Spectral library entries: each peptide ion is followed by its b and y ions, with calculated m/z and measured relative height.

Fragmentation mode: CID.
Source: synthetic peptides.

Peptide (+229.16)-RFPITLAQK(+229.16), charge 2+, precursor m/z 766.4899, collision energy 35
344.731 | 0.053 "y4++"; 376.276 | 0.447 "y1"
386.271 | 0.532 "b1"; 479.308 | 0.032 "b6++"
500.324 | 0.021 "y7++"; 504.334 | 0.287 "y2"
514.826 | 0.053 "b7++"; 533.340 | 0.181 "b2"
573.858 | 0.032 "y8++"; 575.371 | 0.404 "y3"
578.856 | 0.085 "b8++"; 630.393 | 0.032 "b3"
688.456 | 0.617 "y4"; 743.477 | 0.319 "b4"
789.503 | 0.309 "y5"; 844.524 | 0.064 "b5"
902.587 | 0.064 "y6"; 957.608 | 0.170 "b6"
999.640 | 1.000 "y7"; 1028.645 | 0.223 "b7"
1146.708 | 0.894 "y8"; 1156.704 | 0.394 "b8"

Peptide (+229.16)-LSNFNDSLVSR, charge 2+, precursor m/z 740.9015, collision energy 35
262.151 | 0.020 "y2"; 343.254 | 0.120 "b1"
361.219 | 0.010 "y3"; 430.286 | 0.060 "b2"
474.303 | 0.020 "y4"; 526.262 | 0.020 "y9++"
544.329 | 0.120 "b3"; 561.336 | 1.000 "y5"
676.362 | 0.030 "y6"; 691.398 | 0.080 "b4"
790.405 | 0.050 "y7"; 805.441 | 0.060 "b5"
920.468 | 0.900 "b6"; 937.474 | 0.070 "y8"
1007.500 | 0.100 "b7"; 1051.517 | 0.080 "y9"
1120.584 | 0.140 "b8"; 1138.549 | 0.280 "y10"
1219.652 | 0.090 "b9"; 1306.684 | 0.070 "b10"

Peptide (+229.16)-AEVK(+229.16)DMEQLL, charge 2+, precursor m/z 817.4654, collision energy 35
301.207 | 0.030 "b1"; 430.250 | 0.080 "b2"
501.305 | 0.390 "b5++"; 502.287 | 0.200 "y4"
529.318 | 0.020 "b3"; 566.825 | 0.050 "b6++"
631.347 | 0.330 "b7++"; 633.328 | 0.010 "y5"
695.376 | 1.000 "b8++"; 751.918 | 0.730 "b9++"
886.576 | 0.020 "b4"; 1001.603 | 0.060 "b5"
1105.612 | 0.040 "y7"; 1132.644 | 0.010 "b6"
1204.681 | 0.040 "y8"; 1261.686 | 0.030 "b7"
1333.724 | 0.020 "y9"

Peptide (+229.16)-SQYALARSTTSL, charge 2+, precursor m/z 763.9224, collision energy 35
317.202 | 0.220 "b1"; 320.182 | 0.020 "y3"
445.261 | 0.430 "b2"; 508.261 | 0.030 "y5"
510.295 | 0.660 "b7++"; 553.811 | 0.170 "b8++"
604.335 | 0.230 "b9++"; 608.324 | 0.600 "b3"
654.859 | 0.480 "b10++"; 664.362 | 0.350 "y6"
679.361 | 0.890 "b4"; 698.375 | 0.930 "b11++"
735.400 | 0.440 "y7"; 792.445 | 1.000 "b5"
848.484 | 0.340 "y8"; 863.482 | 0.600 "b6"
919.521 | 0.640 "y9"; 1019.584 | 0.050 "b7"
1082.584 | 0.630 "y10"; 1106.616 | 0.020 "b8"
1207.663 | 0.040 "b9"; 1210.643 | 0.370 "y11"
1308.711 | 0.040 "b10"

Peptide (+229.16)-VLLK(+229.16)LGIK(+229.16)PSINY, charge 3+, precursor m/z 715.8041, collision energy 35
296.124 | 0.021 "y2"; 329.239 | 0.128 "b1"
442.323 | 0.128 "b2"; 456.836 | 0.255 "b4++"
513.378 | 0.255 "b5++"; 541.889 | 0.298 "b6++"
555.407 | 0.085 "b3"; 593.293 | 0.255 "y5"
598.431 | 0.319 "b7++"; 617.374 | 0.468 "y9++"
777.060 | 1.000 "b8++"; 796.003 | 0.192 "y10++"
852.545 | 0.234 "y11++"; 869.102 | 0.085 "b10++"
909.087 | 0.532 "y12++"; 912.665 | 0.085 "b4"
925.644 | 0.085 "b11++"; 950.551 | 0.213 "y6"
982.666 | 0.043 "b12++"; 1025.749 | 0.043 "b5"
1063.635 | 0.043 "y7"; 1082.770 | 0.021 "b6"
1120.656 | 0.170 "y8"; 1195.854 | 0.043 "b7"
1233.740 | 0.064 "y9"

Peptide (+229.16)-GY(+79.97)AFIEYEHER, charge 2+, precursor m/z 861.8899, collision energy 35
287.192 | 0.060 "b1"; 304.162 | 0.080 "y2"
367.167 | 0.010 "y5++"; 431.688 | 0.020 "y6++"
441.220 | 0.460 "y3"; 488.230 | 0.040 "y7++"
530.221 | 0.250 "b2"; 561.764 | 0.050 "y8++"
570.263 | 0.190 "y4"; 597.283 | 0.010 "y9++"
601.258 | 0.150 "b3"; 710.313 | 0.200 "b9++"
718.798 | 0.260 "y10++"; 733.326 | 1.000 "y5"
748.327 | 0.650 "b4"; 774.834 | 0.450 "b10++"
975.453 | 0.310 "y7"; 990.453 | 0.770 "b6"
1122.521 | 0.160 "y8"; 1153.517 | 0.180 "b7"
1193.559 | 0.190 "y9"; 1282.559 | 0.480 "b8"
1419.618 | 0.060 "b9"; 1436.588 | 0.060 "y10"
1548.661 | 0.300 "b10"

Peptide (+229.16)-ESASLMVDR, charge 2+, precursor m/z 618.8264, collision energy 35
175.119 | 0.076 "y1"; 290.146 | 0.022 "y2"
359.213 | 0.152 "b1"; 389.214 | 0.033 "y3"
446.245 | 0.087 "b2"; 517.282 | 0.130 "b3"
520.255 | 0.043 "y4"; 604.314 | 0.207 "b4"
633.339 | 0.033 "y5"; 717.398 | 0.239 "b5"
720.371 | 0.076 "y6"; 791.408 | 0.109 "y7"
848.439 | 0.380 "b6"; 878.440 | 0.283 "y8"
947.507 | 0.239 "b7"; 1062.534 | 1.000 "b8"

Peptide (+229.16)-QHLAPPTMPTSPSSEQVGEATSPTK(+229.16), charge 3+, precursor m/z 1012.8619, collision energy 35
358.229 | 0.020 "b1"; 376.276 | 0.090 "y1"
477.323 | 0.020 "y2"; 487.785 | 0.030 "b7++"
495.288 | 0.070 "b2"; 553.305 | 0.010 "b8++"
559.816 | 0.010 "y9++"; 574.376 | 0.380 "y3"
601.831 | 0.010 "b9++"; 608.372 | 0.200 "b3"
623.846 | 0.020 "y10++"; 652.355 | 0.030 "b10++"
661.408 | 0.300 "y4"; 679.409 | 0.940 "b4"
688.367 | 0.020 "y11++"; 695.871 | 0.040 "b11++"
744.398 | 0.030 "b12++"; 762.456 | 0.400 "y5"
775.399 | 0.010 "y13++"; 776.462 | 0.030 "b5"
787.914 | 0.030 "b13++"; 823.925 | 0.180 "y14++"
831.430 | 0.020 "b14++"; 833.493 | 0.350 "y6"
867.441 | 0.070 "y15++"; 873.514 | 0.020 "b6"
895.951 | 0.110 "b15++"; 959.980 | 0.600 "b16++"
962.536 | 0.150 "y7"; 966.492 | 0.430 "y17++"
974.562 | 0.070 "b7"; 1019.557 | 0.270 "y8"
1032.012 | 0.020 "y18++"; 1038.025 | 0.110 "b18++"
1082.536 | 0.010 "y19++"; 1102.546 | 0.400 "b19++"
1105.603 | 0.290 "b8"; 1118.625 | 0.150 "y9"
1131.062 | 0.040 "y20++"; 1138.065 | 0.440 "b20++"
1179.589 | 1.000 "y21++"; 1188.589 | 0.260 "b21++"
1215.107 | 0.140 "y22++"; 1232.105 | 0.120 "b22++"
1246.684 | 0.070 "y10"; 1271.649 | 0.030 "y23++"
1303.703 | 0.050 "b10"; 1331.155 | 0.030 "b24++"
1375.727 | 0.040 "y11"; 1390.735 | 0.070 "b11"
1462.759 | 0.020 "y12"; 1549.791 | 0.020 "y13"
1646.844 | 0.060 "y14"; 1790.894 | 0.020 "b15"
1931.976 | 0.020 "y17"

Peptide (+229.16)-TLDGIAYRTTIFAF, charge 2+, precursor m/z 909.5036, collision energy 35
331.218 | 0.070 "b1"; 444.302 | 0.070 "b2"
559.329 | 0.820 "b3"; 560.322 | 0.190 "b8++"
601.832 | 0.010 "y10++"; 616.350 | 0.090 "b4"
630.343 | 0.020 "y11++"; 661.369 | 0.110 "b10++"
699.371 | 0.010 "y6"; 717.911 | 0.270 "b11++"
729.434 | 0.130 "b5"; 744.398 | 0.050 "y13++"
791.446 | 0.440 "b12++"; 800.472 | 0.170 "b6"
826.964 | 0.730 "b13++"; 855.472 | 0.060 "y7"
963.535 | 0.060 "b7"; 1018.536 | 0.060 "y8"
1089.573 | 0.170 "y9"; 1119.636 | 0.020 "b8"
1202.657 | 0.040 "y10"; 1259.678 | 1.000 "y11"
1321.731 | 0.020 "b10"; 1374.705 | 0.100 "y12"
1434.815 | 0.040 "b11"; 1487.789 | 0.080 "y13"
1581.884 | 0.010 "b12"

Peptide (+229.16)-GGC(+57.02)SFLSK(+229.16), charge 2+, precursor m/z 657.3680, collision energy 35
287.192 | 0.150 "b1"; 344.213 | 0.130 "b2"
362.234 | 0.010 "y4++"; 376.276 | 0.810 "y1"
405.750 | 0.020 "y5++"; 463.308 | 1.000 "y2"
485.765 | 0.070 "y6++"; 504.244 | 0.290 "b3"
514.276 | 0.050 "y7++"; 576.392 | 0.840 "y3"
591.276 | 0.390 "b4"; 723.460 | 0.430 "y4"
738.344 | 0.600 "b5"; 810.492 | 0.510 "y5"
851.428 | 0.720 "b6"; 938.460 | 0.630 "b7"
970.523 | 0.240 "y6"; 1027.544 | 0.330 "y7"

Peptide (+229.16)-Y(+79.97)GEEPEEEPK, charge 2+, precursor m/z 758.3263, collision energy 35
244.166 | 0.220 "y2"; 373.208 | 0.040 "y3"
429.198 | 0.070 "y7++"; 473.200 | 0.150 "b1"
502.251 | 0.170 "y4"; 530.221 | 0.040 "b2"
631.293 | 0.050 "y5"; 659.264 | 0.200 "b3"
728.346 | 0.560 "y6"; 788.307 | 0.720 "b4"
857.389 | 0.090 "y7"; 885.359 | 0.030 "b5"
986.431 | 0.030 "y8"; 1014.402 | 0.310 "b6"
1043.453 | 0.040 "y9"; 1143.444 | 0.330 "b7"
1272.487 | 1.000 "b8"

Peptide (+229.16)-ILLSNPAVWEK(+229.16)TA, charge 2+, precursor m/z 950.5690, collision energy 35
343.254 | 0.200 "b1"; 456.338 | 0.330 "b2"
548.361 | 0.170 "y3"; 569.422 | 0.330 "b3"
656.454 | 0.230 "b4"; 677.403 | 0.140 "y4"
770.497 | 0.550 "b5"; 779.446 | 0.010 "y12++"
855.521 | 0.350 "b11++"; 863.482 | 0.490 "y5"
867.550 | 0.060 "b6"; 906.045 | 0.300 "b12++"
938.587 | 0.080 "b7"; 962.551 | 0.130 "y6"
1033.588 | 0.080 "y7"; 1037.656 | 0.300 "b8"
1130.641 | 1.000 "y8"; 1223.735 | 0.070 "b9"
1244.684 | 0.250 "y9"; 1331.716 | 0.460 "y10"
1352.778 | 0.120 "b10"; 1444.800 | 0.230 "y11"
1557.884 | 0.190 "y12"

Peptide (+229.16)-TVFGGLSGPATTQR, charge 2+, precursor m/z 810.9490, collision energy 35
303.178 | 0.100 "y2"; 331.218 | 0.320 "b1"
404.225 | 0.040 "y3"; 430.286 | 0.490 "b2"
465.754 | 0.010 "y9++"; 505.273 | 0.090 "y4"
576.310 | 0.010 "y5"; 577.355 | 0.460 "b3"
634.376 | 0.260 "b4"; 673.363 | 0.190 "y6"
691.398 | 0.450 "b5"; 730.384 | 0.450 "y7"
804.482 | 0.070 "b6"; 817.416 | 0.190 "y8"
891.514 | 0.410 "b7"; 930.500 | 0.270 "y9"
948.535 | 0.270 "b8"; 987.522 | 0.320 "y10"
1044.543 | 0.720 "y11"; 1045.588 | 0.290 "b9"
1116.625 | 0.200 "b10"; 1191.612 | 1.000 "y12"
1217.673 | 0.150 "b11"; 1290.680 | 0.410 "y13"
1318.720 | 0.050 "b12"; 1446.779 | 0.180 "b13"

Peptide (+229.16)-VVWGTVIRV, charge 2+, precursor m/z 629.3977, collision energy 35
274.187 | 0.020 "y2"; 329.239 | 0.480 "b1"
387.271 | 0.020 "y3"; 428.307 | 0.390 "b2"
486.340 | 0.030 "y4"; 570.858 | 0.720 "b8++"
587.388 | 0.050 "y5"; 614.386 | 0.180 "b3"
644.409 | 0.280 "y6"; 671.408 | 0.090 "b4"
772.456 | 0.260 "b5"; 830.488 | 0.760 "y7"
871.524 | 0.480 "b6"; 929.557 | 1.000 "y8"
984.608 | 0.230 "b7"